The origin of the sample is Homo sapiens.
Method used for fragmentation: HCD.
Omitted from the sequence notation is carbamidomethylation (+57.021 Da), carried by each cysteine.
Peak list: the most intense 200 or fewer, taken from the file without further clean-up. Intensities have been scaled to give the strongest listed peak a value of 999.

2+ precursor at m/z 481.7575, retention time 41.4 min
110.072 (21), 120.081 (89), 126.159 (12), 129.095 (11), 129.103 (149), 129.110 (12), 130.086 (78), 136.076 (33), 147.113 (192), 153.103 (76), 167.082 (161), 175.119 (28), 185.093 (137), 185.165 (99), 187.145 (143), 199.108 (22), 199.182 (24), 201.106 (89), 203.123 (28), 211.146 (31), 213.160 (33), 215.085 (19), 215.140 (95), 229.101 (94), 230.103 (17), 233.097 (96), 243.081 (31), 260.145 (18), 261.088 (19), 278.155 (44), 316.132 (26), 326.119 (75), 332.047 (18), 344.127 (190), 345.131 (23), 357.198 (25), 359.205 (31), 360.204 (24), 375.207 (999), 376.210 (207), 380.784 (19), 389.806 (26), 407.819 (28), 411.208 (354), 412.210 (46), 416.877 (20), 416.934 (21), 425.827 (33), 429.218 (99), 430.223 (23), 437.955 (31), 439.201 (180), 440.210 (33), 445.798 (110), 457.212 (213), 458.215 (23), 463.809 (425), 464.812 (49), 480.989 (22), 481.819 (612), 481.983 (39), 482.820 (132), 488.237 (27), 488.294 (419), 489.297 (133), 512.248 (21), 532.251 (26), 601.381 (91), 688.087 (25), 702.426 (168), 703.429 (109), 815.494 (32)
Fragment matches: y1 +K at 147.113; y2 +M at 278.155; y3 +P at 375.207; y4 +I at 488.294; y5 +L at 601.381; y6 +T at 702.426; b2 +EM at 261.088; y1-H2O at 129.103; y1-NH3 at 130.086; y2-H2O at 260.145; y3-H2O at 357.198; b2-H2O at 243.081; b3-H2O at 344.127; b4-H2O at 457.212; a2 at 233.097; internal TL-CO at 187.145; internal PM-CO at 201.106; internal IP at 211.146; internal TL at 215.140; internal PM at 229.101; internal PM isotope at 230.103; b3-H2O isotope at 345.131; y3 isotope at 376.210; b4-H2O isotope at 458.215; y4 isotope at 489.297; y6 isotope at 703.429
Rank 1: EMTLIPMK - 99%
Mods: none
Molecular formula: C42H75N9O12S2
Monoisotopic mass: 961.4977 Da
Mass error: +2.9 ppm
Intensity explained: 52%
Precursor neutral mass: 961.500 Da